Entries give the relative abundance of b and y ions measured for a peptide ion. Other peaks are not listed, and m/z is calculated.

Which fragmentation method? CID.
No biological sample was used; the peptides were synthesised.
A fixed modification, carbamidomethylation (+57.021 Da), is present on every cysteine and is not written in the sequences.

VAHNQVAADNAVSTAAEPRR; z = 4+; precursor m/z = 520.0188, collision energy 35
214.640:1 = y(3)++
267.484:1 = y(7)+++
275.640:5 = b(5)++
308.172:2 = b(3)+
325.174:23 = b(6)++
329.517:3 = y(9)+++
350.198:1 = y(6)++
353.196:1 = y(10)+++
360.693:20 = b(7)++
391.211:4 = y(11)+++
396.212:8 = b(8)++
400.722:5 = y(7)++
422.215:2 = b(4)+
428.273:2 = y(3)+
429.553:5 = y(12)+++
444.238:63 = y(8)++
453.725:32 = b(9)++
476.911:19 = y(14)+++
493.773:74 = y(9)++
509.934:5 = y(15)+++
510.746:21 = b(10)++
529.291:28 = y(10)++
546.265:28 = b(11)++
550.273:14 = b(5)+
586.313:35 = y(11)++
595.799:11 = b(12)++
628.353:2 = y(5)+
634.985:8 = b(19)+++
636.321:2 = y(18)+++
639.315:2 = b(13)++
643.826:50 = y(12)++
649.342:13 = b(6)+
660.000:3 = y(19)+++
679.345:99 = y(13)++
714.863:100 = y(14)++
720.379:11 = b(7)+
764.397:3 = y(15)++
791.416:5 = b(8)+
906.443:3 = b(9)+

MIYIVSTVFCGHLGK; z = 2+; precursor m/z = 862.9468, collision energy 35
245.132:2 = b(2)+
317.218:5 = y(3)+
408.195:28 = b(3)+
454.277:5 = y(4)+
511.299:8 = y(5)+
521.279:18 = b(4)+
553.277:2 = y(10)++
602.811:3 = y(11)++
620.348:17 = b(5)+
659.353:11 = y(12)++
671.329:21 = y(6)+
704.841:1 = b(12)++
707.380:5 = b(6)+
740.884:50 = y(13)++
789.894:1 = b(14)++
797.427:3 = y(14)++
808.427:5 = b(7)+
818.398:77 = y(7)+
907.496:4 = b(8)+
917.466:31 = y(8)+
1018.514:36 = y(9)+
1054.564:4 = b(9)+
1105.546:100 = y(10)+
1204.614:57 = y(11)+
1214.595:2 = b(10)+
1271.616:1 = b(11)+
1317.698:11 = y(12)+
1408.675:9 = b(12)+
1480.762:6 = y(13)+
1521.759:17 = b(13)+
1578.781:3 = b(14)+

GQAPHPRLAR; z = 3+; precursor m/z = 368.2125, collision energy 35
175.119:3 = y(1)+
186.087:32 = b(2)+
257.124:19 = b(3)+
258.174:2 = y(4)++
306.701:12 = y(5)++
354.177:5 = b(4)+
359.240:19 = y(3)+
375.230:4 = y(6)++
423.756:100 = y(7)++
429.241:2 = b(8)++
459.275:91 = y(8)++
464.759:5 = b(9)++
491.236:3 = b(5)+
515.341:15 = y(4)+

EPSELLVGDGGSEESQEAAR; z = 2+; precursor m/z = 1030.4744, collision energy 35
443.177:1 = b(4)+
446.236:2 = y(4)+
556.261:1 = b(5)+
574.294:2 = y(5)+
661.326:10 = y(6)+
669.345:7 = b(6)+
752.847:1 = y(15)++
768.414:13 = b(7)+
790.369:7 = y(7)+
809.389:2 = y(16)++
825.435:3 = b(8)+
873.911:2 = y(17)++
917.427:2 = y(18)++
919.412:4 = y(8)+
940.462:6 = b(9)+
997.484:2 = b(10)+
1006.444:5 = y(9)+
1063.465:7 = y(10)+
1120.487:20 = y(11)+
1235.513:12 = y(12)+
1270.580:1 = b(13)+
1292.535:100 = y(13)+
1391.603:28 = y(14)+
1399.622:2 = b(14)+
1486.654:1 = b(15)+
1504.687:12 = y(15)+
1617.771:2 = y(16)+
1885.830:2 = b(19)+

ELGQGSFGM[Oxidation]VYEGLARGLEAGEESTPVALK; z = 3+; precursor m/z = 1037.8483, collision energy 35
331.234:3 = y(3)+
428.214:1 = b(4)+
485.235:3 = b(5)+
527.355:21 = y(5)+
572.267:3 = b(6)+
615.814:3 = y(12)++
628.403:10 = y(6)+
672.356:3 = y(13)++
700.867:3 = y(14)++
715.435:15 = y(7)+
719.336:6 = b(7)+
776.357:4 = b(8)+
778.918:25 = y(15)++
814.436:39 = y(16)++
844.477:26 = y(8)+
856.409:7 = b(16)++
870.978:6 = y(17)++
884.920:7 = b(17)++
899.489:57 = y(18)++
923.393:11 = b(9)+
941.462:8 = b(18)++
964.010:40 = y(19)++
973.520:17 = y(9)+
1005.983:31 = b(19)++
1022.461:7 = b(10)+
1030.542:19 = y(10)+
1045.542:7 = y(20)++
1070.012:6 = b(21)++
1095.076:33 = y(21)++
1101.579:28 = y(11)+
1134.534:8 = b(22)++
1168.594:19 = y(22)++
1185.525:6 = b(11)+
1197.104:39 = y(23)++
1199.055:38 = b(23)++
1230.621:25 = y(12)+
1242.571:6 = b(24)++
1270.639:68 = y(24)++
1293.095:4 = b(25)++
1314.567:42 = b(12)+
1341.621:4 = b(26)++
1342.665:90 = y(26)++
1343.705:100 = y(13)+
1371.589:6 = b(13)+
1391.155:3 = b(27)++
1400.727:11 = y(14)+
1406.695:4 = y(27)++
1426.674:6 = b(28)++
1435.205:17 = y(28)++
1483.216:1 = b(29)++
1484.673:7 = b(14)+
1491.747:1 = y(29)++
1555.710:3 = b(15)+
1556.828:1 = y(15)+

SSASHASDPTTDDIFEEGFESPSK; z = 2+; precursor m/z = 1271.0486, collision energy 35
418.230:6 = y(4)+
470.199:4 = b(5)+
541.237:11 = b(6)+
547.272:2 = y(5)+
628.269:4 = b(7)+
694.341:2 = y(6)+
743.295:55 = b(8)+
751.362:14 = y(7)+
880.405:11 = y(8)+
941.396:3 = b(10)+
1009.447:8 = y(9)+
1036.453:2 = y(19)++
1042.444:3 = b(11)+
1062.438:1 = b(20)++
1104.982:7 = y(20)++
1105.953:7 = b(21)++
1148.498:7 = y(21)++
1154.480:2 = b(22)++
1156.516:17 = y(10)+
1157.471:20 = b(12)+
1184.017:3 = y(22)++
1197.996:2 = b(23)++
1227.533:4 = y(23)++
1384.627:19 = y(12)+
1385.582:19 = b(14)+
1499.654:6 = y(13)+
1532.650:8 = b(15)+
1600.701:6 = y(14)+
1661.693:8 = b(16)+
1701.749:2 = y(15)+
1790.735:9 = b(17)+
1798.802:100 = y(16)+
1847.757:2 = b(18)+
1913.829:8 = y(17)+
1994.825:2 = b(19)+

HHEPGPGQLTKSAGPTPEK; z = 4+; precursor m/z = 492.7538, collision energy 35
147.113:2 = y(1)+
187.108:2 = y(3)++
202.587:1 = b(3)++
251.114:12 = b(4)++
275.125:14 = b(2)+
276.155:3 = y(2)+
279.625:18 = b(5)++
286.158:4 = y(5)++
314.669:3 = y(6)++
328.151:16 = b(6)++
339.185:1 = y(10)+++
356.662:19 = b(7)++
373.208:10 = y(3)+
376.880:2 = y(11)+++
393.703:3 = y(8)++
394.872:2 = b(11)+++
404.168:14 = b(3)+
419.566:3 = y(12)+++
420.691:33 = b(8)++
423.883:1 = b(12)+++
438.574:2 = y(13)+++
447.562:6 = b(13)+++
457.751:5 = y(9)++
466.569:5 = b(14)+++
470.924:100 = y(14)+++
474.256:12 = y(4)+
477.233:25 = b(9)++
508.275:23 = y(10)++
522.282:34 = y(16)+++
527.757:6 = b(10)++
532.602:3 = b(16)+++
558.242:36 = b(5)+
564.817:51 = y(11)++
571.309:6 = y(5)+
591.804:6 = b(11)++
607.967:6 = b(18)+++
610.983:5 = y(18)+++
628.330:30 = y(6)+
635.320:2 = b(12)++
655.295:2 = b(6)+
657.357:24 = y(13)++
670.839:5 = b(13)++
699.367:9 = y(7)+
705.883:33 = y(14)++
712.316:5 = b(7)+
734.394:8 = y(15)++
782.920:3 = y(16)++
786.399:6 = y(8)+
798.400:4 = b(16)++
840.375:2 = b(8)+